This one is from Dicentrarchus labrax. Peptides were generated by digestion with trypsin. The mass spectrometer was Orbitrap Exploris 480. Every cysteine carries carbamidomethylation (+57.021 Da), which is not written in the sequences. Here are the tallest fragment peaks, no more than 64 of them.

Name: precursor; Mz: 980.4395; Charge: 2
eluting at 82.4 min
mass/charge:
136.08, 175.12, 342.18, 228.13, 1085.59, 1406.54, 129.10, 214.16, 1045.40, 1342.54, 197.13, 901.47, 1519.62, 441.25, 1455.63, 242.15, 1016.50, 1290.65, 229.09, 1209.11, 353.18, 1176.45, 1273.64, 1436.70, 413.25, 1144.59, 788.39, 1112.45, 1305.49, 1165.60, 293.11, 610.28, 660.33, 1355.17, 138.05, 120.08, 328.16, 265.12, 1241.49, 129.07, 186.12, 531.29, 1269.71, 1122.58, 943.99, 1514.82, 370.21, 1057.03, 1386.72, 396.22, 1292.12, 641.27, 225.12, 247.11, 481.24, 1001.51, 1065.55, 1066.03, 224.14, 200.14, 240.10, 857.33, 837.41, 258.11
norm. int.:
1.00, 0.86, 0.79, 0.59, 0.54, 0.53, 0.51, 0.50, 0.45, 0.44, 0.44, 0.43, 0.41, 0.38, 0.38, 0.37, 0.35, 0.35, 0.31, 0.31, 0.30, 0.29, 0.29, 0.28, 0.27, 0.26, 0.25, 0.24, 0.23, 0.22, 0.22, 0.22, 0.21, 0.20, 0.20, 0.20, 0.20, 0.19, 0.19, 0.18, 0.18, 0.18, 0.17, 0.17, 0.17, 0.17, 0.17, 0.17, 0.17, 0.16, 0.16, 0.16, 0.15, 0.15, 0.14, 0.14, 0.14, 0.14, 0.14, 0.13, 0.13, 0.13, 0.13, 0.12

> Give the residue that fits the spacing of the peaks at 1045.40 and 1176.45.
For a gap of 131.05, the match is methionine (M), with residue mass 131.04.

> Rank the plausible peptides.
LNNVLTEMGMTDM[+15.9949]FGDR
Estimated probability: 0.90

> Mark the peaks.
imm F	120.08
y1+	175.12
a2+	200.14
b2+	228.13
internal NNV	328.16
b3+	342.18
a4+	413.25
b4+	441.25
y5+	641.27
y9+	1045.40
y10-CH4SO+	1112.45
y10+	1176.45
y11-CH4SO+	1241.49
y11+	1305.49
y12-CH4SO+	1342.54
y12+	1406.54
y13-CH4SO+	1455.63
y13+	1519.62

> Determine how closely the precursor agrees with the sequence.
Theoretical m/z 980.4341; mass error +5.5 ppm.

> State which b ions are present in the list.
b2, b3 and b4.

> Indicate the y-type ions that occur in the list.
y1, y5, y9, y10, y11, y12 and y13.